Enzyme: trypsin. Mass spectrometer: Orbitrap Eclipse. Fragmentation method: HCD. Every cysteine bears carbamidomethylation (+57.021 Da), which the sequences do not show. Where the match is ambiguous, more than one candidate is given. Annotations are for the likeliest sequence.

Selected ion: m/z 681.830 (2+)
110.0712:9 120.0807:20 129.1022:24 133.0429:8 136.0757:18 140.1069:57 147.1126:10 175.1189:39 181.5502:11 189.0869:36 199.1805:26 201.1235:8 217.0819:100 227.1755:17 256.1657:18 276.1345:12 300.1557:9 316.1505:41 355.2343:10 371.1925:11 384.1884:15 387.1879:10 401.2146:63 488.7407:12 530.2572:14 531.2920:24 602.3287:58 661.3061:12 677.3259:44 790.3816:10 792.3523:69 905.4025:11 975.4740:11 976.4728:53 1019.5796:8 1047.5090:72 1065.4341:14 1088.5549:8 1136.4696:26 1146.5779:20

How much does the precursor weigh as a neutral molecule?
The m/z less the proton mass (1.00728), all multiplied by 2, is 1361.645 Da.

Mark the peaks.
175.1189 -> y1 +R; 401.2146 -> y3 +PE; 530.2572 -> y4 +E; 677.3259 -> y5 +F; 792.3523 -> y6 +D; 976.4728 -> y7 +K[+56.0262]; 488.7407 -> y7(2+); 1047.5090 -> y8 +A; 1146.5779 -> y9 +V; 217.0819 -> b2 +SE; 316.1505 -> b3 +V; 387.1879 -> b4 +A; 384.1884 -> y3-NH3; 189.0869 -> a2; 256.1657 -> internal AK[+56.0262]; 300.1557 -> internal K[+56.0262]D; 355.2343 -> internal VAK[+56.0262]; 371.1925 -> internal AK[+56.0262]D; 120.0807 -> imm(F)

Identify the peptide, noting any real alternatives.
SEVAK[+56.0262]DFEPER 90%

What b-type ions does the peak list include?
b2, b3 and b4.

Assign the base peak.
m/z 217.0819 is labelled b2, which refers to the first 2 residues (SE), charge 1+.

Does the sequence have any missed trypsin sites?
Missed sites: 0.

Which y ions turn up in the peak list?
y1, y3, y4, y5, y6, y7, y8 and y9.